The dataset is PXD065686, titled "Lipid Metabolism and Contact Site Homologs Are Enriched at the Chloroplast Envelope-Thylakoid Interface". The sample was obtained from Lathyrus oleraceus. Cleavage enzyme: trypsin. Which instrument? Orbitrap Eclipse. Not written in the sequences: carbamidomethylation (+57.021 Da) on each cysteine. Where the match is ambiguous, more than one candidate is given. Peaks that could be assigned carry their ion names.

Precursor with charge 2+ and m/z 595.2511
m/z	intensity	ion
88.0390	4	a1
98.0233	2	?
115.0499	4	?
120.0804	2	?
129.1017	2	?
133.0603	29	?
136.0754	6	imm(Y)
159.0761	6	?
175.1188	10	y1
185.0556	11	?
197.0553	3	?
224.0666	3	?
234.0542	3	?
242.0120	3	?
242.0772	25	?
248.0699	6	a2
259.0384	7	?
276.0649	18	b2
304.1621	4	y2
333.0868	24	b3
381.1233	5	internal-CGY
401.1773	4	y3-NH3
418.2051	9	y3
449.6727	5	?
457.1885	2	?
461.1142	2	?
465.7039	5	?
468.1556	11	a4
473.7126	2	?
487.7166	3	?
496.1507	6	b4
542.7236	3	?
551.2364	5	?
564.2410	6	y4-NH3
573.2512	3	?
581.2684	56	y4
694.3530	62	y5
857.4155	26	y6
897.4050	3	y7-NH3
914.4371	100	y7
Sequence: DCGYIYNER
Confidence: 0.99
Elemental formula: C50H72N14O18S | Matched intensity: 73% | Bonds covered: 7 of 8 | Protein match: Rubredoxin-like domain-containing protein (KIW84_051811, A0A9D4WN23) | Location: 129-137 | Protein's organism: Pisum sativum | Precursor neutral mass: 1188.488 Da | Order taken from the database: D1-C2